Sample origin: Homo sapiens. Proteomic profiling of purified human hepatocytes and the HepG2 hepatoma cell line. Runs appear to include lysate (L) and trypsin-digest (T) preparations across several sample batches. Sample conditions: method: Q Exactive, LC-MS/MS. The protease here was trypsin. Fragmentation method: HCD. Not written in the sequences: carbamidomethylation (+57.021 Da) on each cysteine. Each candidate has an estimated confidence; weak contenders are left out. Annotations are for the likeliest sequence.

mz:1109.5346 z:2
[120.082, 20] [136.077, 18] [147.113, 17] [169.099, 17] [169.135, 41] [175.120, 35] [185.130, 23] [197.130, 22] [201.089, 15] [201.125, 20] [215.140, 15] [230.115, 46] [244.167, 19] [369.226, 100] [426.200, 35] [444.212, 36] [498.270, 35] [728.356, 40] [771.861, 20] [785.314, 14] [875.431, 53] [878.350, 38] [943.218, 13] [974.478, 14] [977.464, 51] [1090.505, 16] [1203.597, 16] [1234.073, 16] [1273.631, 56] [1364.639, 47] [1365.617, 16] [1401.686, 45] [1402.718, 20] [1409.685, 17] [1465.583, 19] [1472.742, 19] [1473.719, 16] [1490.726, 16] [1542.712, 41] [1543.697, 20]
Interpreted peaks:
ion	m/z
y3+	369.226
y11+	1273.631
y7+	875.431
y13+	1401.686
y6+	728.356
y4+	498.270
y1+	175.120
b2+	185.130
imm F	120.082
y14+	1472.742
y8+	974.478
Best match: ALQ[+0.9840]SGQCAGAALDVFTEEPPR [uncertain]; ALQSGQ[+0.9840]CAGAALDVFTEEPPR [uncertain]